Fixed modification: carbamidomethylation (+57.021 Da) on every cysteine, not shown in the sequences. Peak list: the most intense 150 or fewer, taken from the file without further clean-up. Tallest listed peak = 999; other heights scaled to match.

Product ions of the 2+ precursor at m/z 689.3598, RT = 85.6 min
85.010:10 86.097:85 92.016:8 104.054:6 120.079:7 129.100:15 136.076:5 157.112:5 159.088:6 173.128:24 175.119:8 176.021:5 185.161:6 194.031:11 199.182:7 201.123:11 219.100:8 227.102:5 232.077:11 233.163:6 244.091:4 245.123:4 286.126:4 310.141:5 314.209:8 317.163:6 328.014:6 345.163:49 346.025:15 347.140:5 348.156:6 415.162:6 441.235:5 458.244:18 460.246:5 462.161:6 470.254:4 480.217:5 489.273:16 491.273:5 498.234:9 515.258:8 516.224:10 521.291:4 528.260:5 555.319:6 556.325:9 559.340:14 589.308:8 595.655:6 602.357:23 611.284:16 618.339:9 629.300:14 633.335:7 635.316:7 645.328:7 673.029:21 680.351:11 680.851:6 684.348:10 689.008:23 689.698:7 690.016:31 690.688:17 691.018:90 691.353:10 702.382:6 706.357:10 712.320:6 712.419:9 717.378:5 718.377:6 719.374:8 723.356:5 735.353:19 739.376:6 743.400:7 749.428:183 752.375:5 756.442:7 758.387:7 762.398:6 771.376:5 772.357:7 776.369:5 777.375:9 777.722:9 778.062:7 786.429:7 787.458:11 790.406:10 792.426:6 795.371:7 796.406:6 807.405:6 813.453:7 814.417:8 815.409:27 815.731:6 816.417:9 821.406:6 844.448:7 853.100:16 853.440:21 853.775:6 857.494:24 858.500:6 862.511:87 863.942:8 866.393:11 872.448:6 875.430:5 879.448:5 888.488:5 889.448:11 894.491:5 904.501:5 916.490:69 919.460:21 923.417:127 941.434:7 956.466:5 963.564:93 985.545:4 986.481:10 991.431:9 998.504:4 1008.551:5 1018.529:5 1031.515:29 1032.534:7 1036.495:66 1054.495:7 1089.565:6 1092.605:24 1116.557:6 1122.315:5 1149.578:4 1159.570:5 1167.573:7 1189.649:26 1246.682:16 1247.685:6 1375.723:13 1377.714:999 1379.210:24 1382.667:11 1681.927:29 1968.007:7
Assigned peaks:
175.119 y1 +R
489.273 y4 +NIS
602.357 y5 +I
749.428 y6 +F
862.511 y7 +I
963.564 y8 +T
1092.605 y9 +E
1189.649 y10 +P
1246.682 y11 +G
286.126 b3 +MGP
415.162 b4 +E
629.300 b6 +TI
776.369 b7 +F
889.448 b8 +I
1116.557 b10 +NI
245.123 y2-NH3
611.284 b6-H2O
986.481 b9-NH3
680.351 p-H2O²⁺
1377.714 p
441.235 PETI internal
86.097 imm L/I
104.054 imm M
120.079 imm F
680.851 p-H2O²⁺ M+1
1247.685 y11 M+1
Candidates, best first:
1. MGPETIFINISR: near certain
Modified residues: none | Error: -5.2 ppm | Bonds covered: 10 of 11 | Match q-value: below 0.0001

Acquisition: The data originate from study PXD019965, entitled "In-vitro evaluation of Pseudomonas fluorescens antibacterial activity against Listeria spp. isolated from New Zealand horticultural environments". Taxonomy: Pseudomonas fluorescens. Experimental condition: material: cells; medium: BHI broth; time: 24 h growth; extract: whole-cell lysate, tryptic digest. Proteolysis was carried out with trypsin. Note that the instrument was TripleTOF 6600.